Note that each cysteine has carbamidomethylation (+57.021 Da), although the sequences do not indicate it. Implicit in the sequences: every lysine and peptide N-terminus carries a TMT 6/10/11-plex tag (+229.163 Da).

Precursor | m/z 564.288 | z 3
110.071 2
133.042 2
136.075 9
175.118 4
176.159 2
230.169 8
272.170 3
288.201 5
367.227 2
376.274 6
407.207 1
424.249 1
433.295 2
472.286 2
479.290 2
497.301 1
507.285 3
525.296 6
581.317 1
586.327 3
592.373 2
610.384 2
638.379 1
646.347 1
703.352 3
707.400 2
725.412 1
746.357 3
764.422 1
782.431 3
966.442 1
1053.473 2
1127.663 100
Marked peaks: [(175.118, "y1"), (272.170, "y2"), (472.286, "y4"), (586.327, "y5"), (746.357, "y6"), (966.442, "y8"), (1053.473, "y9"), (367.227, "b1"), (424.249, "b2"), (525.296, "b3"), (638.379, "b4"), (725.412, "b5"), (782.431, "b6"), (507.285, "b3-H2O"), (707.400, "b5-H2O"), (764.422, "b6-H2O"), (497.301, "a3"), (610.384, "a4"), (110.071, "immonium H"), (133.042, "immonium C(cam)"), (136.075, "immonium Y"), (230.169, "cleaved tag")]
Candidates, best first:
1. HGTISGYCNSLPR - confident
Explained intensity: 33%
Backbone bonds with an ion: 11 of 12
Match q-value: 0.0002
Protein match: CTHRC1 C-terminal domain-containing protein (NEMVEDRAFT_v1g124537, A7SN75)
Residues: 139-151
Species: Nematostella vectensis
Observed mass: 1689.842 Da
Residues whose order the peaks leave open: S10-L11

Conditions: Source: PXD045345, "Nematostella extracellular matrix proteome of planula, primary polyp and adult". Sample organism: Nematostella vectensis. Experimental condition: material: decellularized mesoglea (extracellular matrix). Digestion of the proteins employed trypsin. Instrument of acquisition: Q Exactive.